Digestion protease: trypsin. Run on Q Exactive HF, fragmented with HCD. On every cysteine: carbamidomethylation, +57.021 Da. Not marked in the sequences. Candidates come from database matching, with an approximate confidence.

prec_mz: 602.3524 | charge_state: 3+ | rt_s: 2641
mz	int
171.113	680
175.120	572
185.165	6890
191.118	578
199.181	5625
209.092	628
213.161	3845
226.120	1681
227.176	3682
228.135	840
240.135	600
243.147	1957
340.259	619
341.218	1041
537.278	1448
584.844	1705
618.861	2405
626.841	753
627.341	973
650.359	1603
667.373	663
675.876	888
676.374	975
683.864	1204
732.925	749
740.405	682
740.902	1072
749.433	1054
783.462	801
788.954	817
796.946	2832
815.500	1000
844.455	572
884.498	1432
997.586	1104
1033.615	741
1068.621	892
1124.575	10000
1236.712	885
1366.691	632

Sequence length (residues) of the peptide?
The peptide has 15 residues.

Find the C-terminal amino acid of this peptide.
Arginine, written R.

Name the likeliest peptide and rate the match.
  IVILNKPYDVLSQFR 99%

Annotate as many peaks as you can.
y9 1124.575, a2 185.165, b2 213.161, y13++ 796.946, internal NK 243.147, y5 650.359, y4 537.278, y11++ 683.864, y12++ isotope 740.902, y6 749.433, internal ILN 341.218, y10++ isotope 627.341, internal LN 228.135, y10++ 626.841, y12++ 740.405, y1 175.120
Probable co-eluting peptide: LIIINPAALTHTSVALR, 3+, precursor 601.70. Ions: b2 227.176, b3 340.259, y8 884.498, y9 997.586, y10 1068.621, y12 1236.712